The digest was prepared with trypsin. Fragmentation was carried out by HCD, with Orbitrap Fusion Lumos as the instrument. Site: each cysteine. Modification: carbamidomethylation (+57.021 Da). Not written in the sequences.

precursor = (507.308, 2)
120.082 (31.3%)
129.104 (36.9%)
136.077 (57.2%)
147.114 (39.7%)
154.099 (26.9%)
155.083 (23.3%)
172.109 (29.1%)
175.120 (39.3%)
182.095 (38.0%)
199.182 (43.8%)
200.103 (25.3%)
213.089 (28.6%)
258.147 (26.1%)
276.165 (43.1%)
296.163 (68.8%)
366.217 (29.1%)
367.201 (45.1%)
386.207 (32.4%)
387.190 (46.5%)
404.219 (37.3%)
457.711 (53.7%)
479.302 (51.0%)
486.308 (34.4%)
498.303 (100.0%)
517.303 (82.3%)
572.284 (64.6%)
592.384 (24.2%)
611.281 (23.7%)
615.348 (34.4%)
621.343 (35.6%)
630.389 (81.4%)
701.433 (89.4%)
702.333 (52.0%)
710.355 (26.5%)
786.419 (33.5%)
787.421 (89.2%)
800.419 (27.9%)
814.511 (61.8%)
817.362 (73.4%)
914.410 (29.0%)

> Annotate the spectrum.
147.11  y1
404.22  y3
517.30  y4
630.39  y5
701.43  y6
814.51  y7
200.10  b2
129.10  y1-18
258.15  y2-18
386.21  y3-18
387.19  y3-17
182.10  b2-18
296.16  b3-17
366.22  b4-18
367.20  b4-17
479.30  b5-18
592.38  b6-18
172.11  a2
498.30  p-18^2+

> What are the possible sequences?
QALALIQEK
Chance of being right: 0.99

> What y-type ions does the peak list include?
y1, y3, y4, y5, y6 and y7.

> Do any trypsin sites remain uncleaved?
Zero.

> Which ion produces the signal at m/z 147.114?
m/z 147.114 = y1; the last residue (K), charge 1+.

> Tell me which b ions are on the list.
b2.